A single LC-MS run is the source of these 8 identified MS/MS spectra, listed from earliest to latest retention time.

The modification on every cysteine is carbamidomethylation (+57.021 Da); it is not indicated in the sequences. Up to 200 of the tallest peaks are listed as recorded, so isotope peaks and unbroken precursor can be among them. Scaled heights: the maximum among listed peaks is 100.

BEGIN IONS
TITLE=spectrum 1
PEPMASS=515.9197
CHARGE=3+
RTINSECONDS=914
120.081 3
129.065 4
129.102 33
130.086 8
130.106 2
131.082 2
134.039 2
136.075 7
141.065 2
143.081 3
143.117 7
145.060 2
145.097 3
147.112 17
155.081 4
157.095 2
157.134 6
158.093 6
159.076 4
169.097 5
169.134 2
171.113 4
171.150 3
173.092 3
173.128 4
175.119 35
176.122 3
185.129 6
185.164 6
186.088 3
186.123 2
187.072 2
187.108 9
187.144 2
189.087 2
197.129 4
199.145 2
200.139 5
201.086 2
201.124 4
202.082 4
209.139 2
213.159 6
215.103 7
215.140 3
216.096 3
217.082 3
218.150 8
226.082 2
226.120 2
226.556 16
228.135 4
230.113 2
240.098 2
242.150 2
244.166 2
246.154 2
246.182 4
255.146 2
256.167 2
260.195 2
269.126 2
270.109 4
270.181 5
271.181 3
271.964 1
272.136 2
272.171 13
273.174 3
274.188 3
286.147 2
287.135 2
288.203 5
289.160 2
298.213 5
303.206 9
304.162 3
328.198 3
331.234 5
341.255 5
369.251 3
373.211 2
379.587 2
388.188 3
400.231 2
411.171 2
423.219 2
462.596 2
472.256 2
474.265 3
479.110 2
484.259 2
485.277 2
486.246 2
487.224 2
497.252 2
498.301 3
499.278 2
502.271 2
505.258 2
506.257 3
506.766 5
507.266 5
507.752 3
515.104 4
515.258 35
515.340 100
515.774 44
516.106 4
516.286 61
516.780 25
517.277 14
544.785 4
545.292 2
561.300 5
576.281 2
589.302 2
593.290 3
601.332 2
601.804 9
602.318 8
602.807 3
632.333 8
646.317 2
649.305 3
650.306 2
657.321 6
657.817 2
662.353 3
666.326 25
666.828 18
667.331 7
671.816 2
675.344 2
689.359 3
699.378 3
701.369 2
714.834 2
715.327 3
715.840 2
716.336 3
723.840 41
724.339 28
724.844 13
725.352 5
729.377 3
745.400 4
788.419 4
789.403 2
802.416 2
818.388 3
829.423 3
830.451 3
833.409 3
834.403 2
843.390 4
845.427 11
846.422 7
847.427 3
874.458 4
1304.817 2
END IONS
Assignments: 175.119 (y1+) | 246.154 (y2+) | 505.258 (y4+) | 649.305 (y6+) | 845.427 (y8+) | 423.219 (y8++) | 544.785 (y10++) | 601.804 (y11++) | 666.326 (y12++) | 723.840 (y13++) | 215.103 (b2+) | 158.093 (y1-NH3+) | 328.198 (y3-NH3+) | 593.290 (y11-NH3++) | 657.321 (y12-H2O++) | 714.834 (y13-H2O++) | 715.327 (y13-NH3++) | 187.108 (a2+) | 487.224 (internal-ENSR) | 176.122 (y1+ 13C) | 545.292 (y10++ 13C) | 650.306 (y6+ 13C) | 657.817 (y12-H2O++ 13C) | 666.828 (y12++ 13C) | 667.331 (y12++ 13C2) | 724.339 (y13++ 13C) | 724.844 (y13++ 13C2) | 725.352 (y13++ 13C3)
Best hit: VDENSRPVGSCVAR
Chance of being right: 0.99
Monoisotopic mass: 1544.7365 Da
Intensity explained: 25%
Bonds covered: 9 of 13
Precursor neutral mass: 1544.737 Da
Residues whose order the peaks leave open: S5-R6, P7-V8, G9-S10, C11-V12

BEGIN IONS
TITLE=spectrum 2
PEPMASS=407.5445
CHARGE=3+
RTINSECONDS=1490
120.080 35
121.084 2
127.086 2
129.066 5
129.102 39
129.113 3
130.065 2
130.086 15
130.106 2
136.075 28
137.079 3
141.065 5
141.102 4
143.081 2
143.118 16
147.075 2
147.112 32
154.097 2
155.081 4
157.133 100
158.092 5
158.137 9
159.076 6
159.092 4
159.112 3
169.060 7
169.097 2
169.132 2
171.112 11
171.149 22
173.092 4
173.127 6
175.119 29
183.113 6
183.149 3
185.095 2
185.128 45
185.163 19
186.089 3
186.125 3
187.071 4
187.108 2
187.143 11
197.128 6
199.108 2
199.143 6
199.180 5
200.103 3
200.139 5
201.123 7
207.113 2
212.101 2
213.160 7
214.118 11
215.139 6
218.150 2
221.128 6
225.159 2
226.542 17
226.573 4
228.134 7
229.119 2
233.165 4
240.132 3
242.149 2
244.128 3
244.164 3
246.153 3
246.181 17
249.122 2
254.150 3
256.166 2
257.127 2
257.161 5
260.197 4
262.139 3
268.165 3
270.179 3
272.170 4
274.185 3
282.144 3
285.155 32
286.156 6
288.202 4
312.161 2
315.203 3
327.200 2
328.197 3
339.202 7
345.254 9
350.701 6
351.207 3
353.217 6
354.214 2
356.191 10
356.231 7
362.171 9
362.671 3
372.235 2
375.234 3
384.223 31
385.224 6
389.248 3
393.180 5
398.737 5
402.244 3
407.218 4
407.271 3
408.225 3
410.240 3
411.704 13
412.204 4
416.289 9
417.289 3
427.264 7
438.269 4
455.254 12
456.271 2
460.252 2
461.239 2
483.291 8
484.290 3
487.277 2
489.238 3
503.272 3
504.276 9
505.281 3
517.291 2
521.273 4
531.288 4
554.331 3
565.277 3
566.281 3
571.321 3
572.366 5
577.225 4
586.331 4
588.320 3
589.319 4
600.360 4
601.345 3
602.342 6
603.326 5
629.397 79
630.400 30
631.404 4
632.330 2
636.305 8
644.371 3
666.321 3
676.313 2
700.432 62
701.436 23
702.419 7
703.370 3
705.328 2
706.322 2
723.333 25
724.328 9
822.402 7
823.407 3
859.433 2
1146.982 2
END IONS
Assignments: 147.112 (y1+) | 262.139 (y2+) | 393.180 (y3+) | 521.273 (y4+) | 636.305 (y5+) | 723.333 (y6+) | 362.171 (y6++) | 822.402 (y7+) | 411.704 (y7++) | 461.239 (y8++) | 187.071 (b2+) | 129.102 (y1-H2O+) | 130.086 (y1-NH3+) | 244.128 (y2-H2O+) | 705.328 (y6-H2O+) | 169.060 (b2-H2O+) | 282.144 (b3-H2O+) | 159.076 (a2+) | 362.671 (y6++ 13C) | 412.204 (y7++ 13C) | 823.407 (y7+ 13C)
Best hit: EGLVVSDKMDK
Chance of being right: 0.90
Monoisotopic mass: 1219.6118 Da
Intensity explained: 15%
Bonds covered: 9 of 10
Precursor neutral mass: 1219.612 Da
Residues whose order the peaks leave open: E1-G2

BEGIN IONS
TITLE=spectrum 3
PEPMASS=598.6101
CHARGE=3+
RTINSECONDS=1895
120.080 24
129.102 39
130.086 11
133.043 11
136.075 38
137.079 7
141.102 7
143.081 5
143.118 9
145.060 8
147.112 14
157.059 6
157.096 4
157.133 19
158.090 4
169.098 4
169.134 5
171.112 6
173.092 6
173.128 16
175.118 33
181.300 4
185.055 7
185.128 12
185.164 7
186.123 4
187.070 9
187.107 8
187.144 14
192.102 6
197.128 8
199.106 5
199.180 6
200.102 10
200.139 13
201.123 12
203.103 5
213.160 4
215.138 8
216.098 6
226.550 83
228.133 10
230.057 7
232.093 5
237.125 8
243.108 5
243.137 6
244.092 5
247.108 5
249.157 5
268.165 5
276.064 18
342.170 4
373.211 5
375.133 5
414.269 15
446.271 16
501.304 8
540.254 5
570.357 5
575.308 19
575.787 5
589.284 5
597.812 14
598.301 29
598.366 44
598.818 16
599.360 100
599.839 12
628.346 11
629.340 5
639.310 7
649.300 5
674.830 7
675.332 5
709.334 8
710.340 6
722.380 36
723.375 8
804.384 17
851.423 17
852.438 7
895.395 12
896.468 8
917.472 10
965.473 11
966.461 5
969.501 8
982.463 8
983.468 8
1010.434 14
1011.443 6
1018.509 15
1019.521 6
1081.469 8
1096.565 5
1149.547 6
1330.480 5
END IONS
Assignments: 147.112 (y1+) | 804.384 (y6+) | 917.472 (y7+) | 1018.509 (y8+) | 1149.547 (y9+) | 639.310 (y11++) | 674.830 (y12++) | 276.064 (b2+) | 375.133 (b3+) | 129.102 (y1-H2O+) | 130.086 (y1-NH3+) | 133.043 (a1+) | 675.332 (y12++ 13C) | 1019.521 (y8+ 13C)
Best hit: CDVAAGAMTINEEREK
Chance of being right: 0.90
Monoisotopic mass: 1792.8084 Da
Intensity explained: 15%
Bonds covered: 9 of 15
Precursor neutral mass: 1792.808 Da
Residues whose order the peaks leave open: C1-D2, G6-A7, N11-E15

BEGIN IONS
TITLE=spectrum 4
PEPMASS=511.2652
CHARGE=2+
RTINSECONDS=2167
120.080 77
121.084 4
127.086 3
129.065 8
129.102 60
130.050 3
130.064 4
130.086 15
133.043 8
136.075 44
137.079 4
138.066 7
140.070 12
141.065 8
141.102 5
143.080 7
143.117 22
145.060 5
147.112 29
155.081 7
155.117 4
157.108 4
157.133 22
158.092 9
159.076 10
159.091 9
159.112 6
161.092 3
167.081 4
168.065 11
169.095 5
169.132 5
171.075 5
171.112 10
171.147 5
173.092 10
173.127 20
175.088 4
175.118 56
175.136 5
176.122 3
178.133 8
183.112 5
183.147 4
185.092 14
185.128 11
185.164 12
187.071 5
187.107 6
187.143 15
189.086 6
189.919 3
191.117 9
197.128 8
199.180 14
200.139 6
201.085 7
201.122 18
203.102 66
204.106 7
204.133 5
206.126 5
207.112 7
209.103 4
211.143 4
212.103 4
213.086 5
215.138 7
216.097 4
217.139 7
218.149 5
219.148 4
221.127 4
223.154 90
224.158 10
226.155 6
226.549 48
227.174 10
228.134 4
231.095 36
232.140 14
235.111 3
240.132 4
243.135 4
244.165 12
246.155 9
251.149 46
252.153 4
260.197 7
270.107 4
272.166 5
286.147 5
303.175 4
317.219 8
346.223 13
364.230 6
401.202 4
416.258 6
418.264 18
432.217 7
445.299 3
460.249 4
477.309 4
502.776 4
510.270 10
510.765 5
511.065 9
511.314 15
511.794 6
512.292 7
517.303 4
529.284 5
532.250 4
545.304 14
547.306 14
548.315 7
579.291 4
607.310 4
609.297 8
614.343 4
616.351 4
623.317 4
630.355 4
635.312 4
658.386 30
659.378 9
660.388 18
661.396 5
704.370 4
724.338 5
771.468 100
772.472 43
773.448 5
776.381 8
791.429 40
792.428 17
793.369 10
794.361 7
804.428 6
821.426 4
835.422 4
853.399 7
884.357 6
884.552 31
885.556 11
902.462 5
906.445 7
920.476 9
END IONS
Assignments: 147.112 (y1+) | 260.197 (y2+) | 317.219 (y3+) | 418.264 (y4+) | 547.306 (y5+) | 660.388 (y6+) | 791.429 (y7+) | 920.476 (y8+) | 231.095 (b2+) | 129.102 (y1-H2O+) | 130.086 (y1-NH3+) | 201.122 (y4-NH3++) | 902.462 (y8-H2O+) | 213.086 (b2-H2O+) | 203.102 (a2+) | 204.106 (a2+ 13C) | 661.396 (y6+ 13C) | 792.428 (y7+ 13C)
Best hit: TEMLETGLK
Chance of being right: 0.99
Monoisotopic mass: 1020.5161 Da
Intensity explained: 22%
Bonds covered: 8 of 8
Precursor neutral mass: 1020.516 Da
Residues whose order the peaks leave open: none

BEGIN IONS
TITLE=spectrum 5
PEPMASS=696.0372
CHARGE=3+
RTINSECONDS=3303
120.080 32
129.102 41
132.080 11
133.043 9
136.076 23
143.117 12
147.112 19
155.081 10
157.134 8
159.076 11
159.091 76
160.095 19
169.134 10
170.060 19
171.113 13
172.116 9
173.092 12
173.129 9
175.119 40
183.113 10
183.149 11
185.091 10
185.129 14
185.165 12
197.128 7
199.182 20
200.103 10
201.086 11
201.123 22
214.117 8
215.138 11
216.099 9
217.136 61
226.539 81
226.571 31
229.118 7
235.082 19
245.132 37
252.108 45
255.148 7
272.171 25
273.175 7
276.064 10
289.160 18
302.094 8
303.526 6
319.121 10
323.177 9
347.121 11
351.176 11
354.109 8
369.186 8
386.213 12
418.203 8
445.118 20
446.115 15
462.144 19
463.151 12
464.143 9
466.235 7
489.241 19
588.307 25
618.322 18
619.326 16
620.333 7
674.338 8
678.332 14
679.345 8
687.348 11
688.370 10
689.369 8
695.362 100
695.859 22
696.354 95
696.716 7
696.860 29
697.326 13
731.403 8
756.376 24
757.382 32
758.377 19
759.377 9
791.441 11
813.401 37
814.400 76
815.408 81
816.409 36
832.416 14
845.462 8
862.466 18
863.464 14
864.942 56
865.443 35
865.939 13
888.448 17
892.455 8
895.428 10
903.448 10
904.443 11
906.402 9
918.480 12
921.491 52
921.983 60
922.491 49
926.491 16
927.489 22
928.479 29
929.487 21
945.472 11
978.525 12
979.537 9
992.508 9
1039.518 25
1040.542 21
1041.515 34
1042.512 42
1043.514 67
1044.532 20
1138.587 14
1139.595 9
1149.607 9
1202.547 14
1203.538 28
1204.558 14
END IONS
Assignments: 175.119 (y1+) | 289.160 (y2+) | 418.203 (y3+) | 489.241 (y4+) | 588.307 (y5+) | 945.472 (y8+) | 679.345 (y12++) | 864.942 (y15++) | 921.491 (y16++) | 245.132 (b2+) | 927.489 (b8+) | 217.136 (a2+) | 865.443 (y15++ 13C) | 865.939 (y15++ 13C2)
Best hit: MLISQRPTLTEEVVAENR
Chance of being right: 0.99
Monoisotopic mass: 2085.0888 Da
Intensity explained: 15%
Bonds covered: 10 of 17
Precursor neutral mass: 2085.090 Da
Residues whose order the peaks leave open: M1-L2, S4-R6, P7-T8, L9-T10, E11-V13

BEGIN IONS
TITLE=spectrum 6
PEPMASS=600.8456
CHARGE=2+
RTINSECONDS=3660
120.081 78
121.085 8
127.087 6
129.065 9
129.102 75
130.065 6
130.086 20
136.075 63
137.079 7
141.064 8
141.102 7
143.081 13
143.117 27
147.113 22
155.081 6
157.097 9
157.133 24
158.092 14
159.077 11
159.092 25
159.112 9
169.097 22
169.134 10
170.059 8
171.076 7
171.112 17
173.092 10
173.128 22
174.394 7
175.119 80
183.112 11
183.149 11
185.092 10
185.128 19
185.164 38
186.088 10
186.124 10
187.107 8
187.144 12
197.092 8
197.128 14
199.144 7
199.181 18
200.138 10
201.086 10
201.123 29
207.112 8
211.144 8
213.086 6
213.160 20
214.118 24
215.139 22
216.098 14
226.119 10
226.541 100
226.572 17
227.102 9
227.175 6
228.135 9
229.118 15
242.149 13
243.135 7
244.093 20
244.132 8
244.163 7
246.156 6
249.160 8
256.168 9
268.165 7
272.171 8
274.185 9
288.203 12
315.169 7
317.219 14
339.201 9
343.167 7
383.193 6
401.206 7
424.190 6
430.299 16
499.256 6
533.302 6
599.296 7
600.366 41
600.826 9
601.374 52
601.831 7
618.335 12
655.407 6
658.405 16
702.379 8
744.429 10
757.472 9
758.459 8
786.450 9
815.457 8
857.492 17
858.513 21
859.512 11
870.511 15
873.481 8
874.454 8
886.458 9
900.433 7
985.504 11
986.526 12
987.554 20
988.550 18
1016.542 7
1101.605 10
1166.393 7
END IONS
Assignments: 147.113 (y1+) | 317.219 (y3+) | 430.299 (y4+) | 658.405 (y6+) | 757.472 (y7+) | 858.513 (y8+) | 987.554 (y9+) | 1101.605 (y10+) | 214.118 (b2+) | 343.167 (b3+) | 129.102 (y1-H2O+) | 130.086 (y1-NH3+) | 197.092 (b2-NH3+) | 186.124 (a2+) | 315.169 (a3+) | 859.512 (y8+ 13C) | 988.550 (y9+ 13C)
Best hit: VNETVDIIGIK
Chance of being right: 0.90
Monoisotopic mass: 1199.6762 Da
Intensity explained: 18%
Bonds covered: 8 of 10
Precursor neutral mass: 1199.677 Da
Residues whose order the peaks leave open: D6-I7, G9-I10

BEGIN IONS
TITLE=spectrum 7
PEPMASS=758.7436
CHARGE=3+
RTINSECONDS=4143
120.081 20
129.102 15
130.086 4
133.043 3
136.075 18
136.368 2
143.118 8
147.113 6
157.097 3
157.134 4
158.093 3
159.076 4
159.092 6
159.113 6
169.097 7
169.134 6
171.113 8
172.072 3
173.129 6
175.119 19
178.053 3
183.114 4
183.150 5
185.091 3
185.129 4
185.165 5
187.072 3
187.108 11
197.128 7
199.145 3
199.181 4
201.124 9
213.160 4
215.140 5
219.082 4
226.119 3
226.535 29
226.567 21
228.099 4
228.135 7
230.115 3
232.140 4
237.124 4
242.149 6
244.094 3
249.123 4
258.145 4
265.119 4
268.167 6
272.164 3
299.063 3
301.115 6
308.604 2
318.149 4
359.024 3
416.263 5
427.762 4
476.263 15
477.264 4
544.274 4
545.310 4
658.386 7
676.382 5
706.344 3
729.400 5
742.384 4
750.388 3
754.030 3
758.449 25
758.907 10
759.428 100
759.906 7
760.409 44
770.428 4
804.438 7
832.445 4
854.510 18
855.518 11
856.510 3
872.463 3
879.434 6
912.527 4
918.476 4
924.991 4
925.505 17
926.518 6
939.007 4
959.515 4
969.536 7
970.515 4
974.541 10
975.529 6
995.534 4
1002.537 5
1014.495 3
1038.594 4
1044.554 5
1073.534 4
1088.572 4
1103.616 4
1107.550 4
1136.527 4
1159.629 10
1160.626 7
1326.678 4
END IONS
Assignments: 175.119 (y1+) | 416.263 (y4+) | 545.310 (y5+) | 658.386 (y6+) | 854.510 (y8+) | 427.762 (y8++) | 969.536 (y9+) | 959.515 (y18++) | 1044.554 (y20++) | 187.108 (b2+) | 158.093 (y1-NH3+) | 476.263 (y9-H2O++) | 169.097 (b2-H2O+) | 268.167 (b3-H2O+) | 544.274 (b11-H2O++) | 750.388 (b15-H2O++) | 159.113 (a2+) | 242.149 (internal-VAA) | 258.145 (internal-SVA) | 855.518 (y8+ 13C)
Best hit: VSVAANPSHLETVDPVLEGIAR
Chance of being right: 0.90
Monoisotopic mass: 2273.2016 Da
Intensity explained: 19%
Bonds covered: 8 of 21
Precursor neutral mass: 2273.209 Da
Residues whose order the peaks leave open: V1-S2, V3-A4, A5-V13, P15-V16, G19-A21

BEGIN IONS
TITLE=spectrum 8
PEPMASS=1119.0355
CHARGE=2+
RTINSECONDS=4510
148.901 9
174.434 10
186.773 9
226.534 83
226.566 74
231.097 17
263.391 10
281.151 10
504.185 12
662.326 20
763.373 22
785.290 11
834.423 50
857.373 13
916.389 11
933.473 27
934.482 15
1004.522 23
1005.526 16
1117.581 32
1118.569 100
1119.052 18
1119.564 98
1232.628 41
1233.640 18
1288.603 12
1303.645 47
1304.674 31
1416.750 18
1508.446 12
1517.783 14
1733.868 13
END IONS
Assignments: 662.326 (y6+) | 763.373 (y7+) | 834.423 (y8+) | 933.473 (y9+) | 1004.522 (y10+) | 1232.628 (y12+) | 1303.645 (y13+) | 1416.750 (y14+) | 1517.783 (y15+) | 1733.868 (y17+) | 504.185 (b5+) | 916.389 (b9-H2O+) | 231.097 (internal-ET) | 934.482 (y9+ 13C) | 1005.526 (y10+ 13C) | 1233.640 (y12+ 13C)
Best hit: SGETEDTTIADLAVATGCGQIK
Chance of being right: 0.90
Monoisotopic mass: 2236.0529 Da
Intensity explained: 41%
Bonds covered: 10 of 21
Precursor neutral mass: 2236.056 Da
Residues whose order the peaks leave open: S1-E5, D6-T7, D11-L12, G17-K22

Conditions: Proteins recovered from the wall material of a royal tomb were analysed by metaproteomics, without prior assumptions, to identify proteins and their taxonomic origins and so reconstruct the materials used in consecration rituals. One wall sample was prepared with short or long SDS-PAGE migration, with or without cysteine-modifying reagents. Experimental condition: material: tomb wall material. Protein cleavage by trypsin. Acquired on Orbitrap Exploris 480.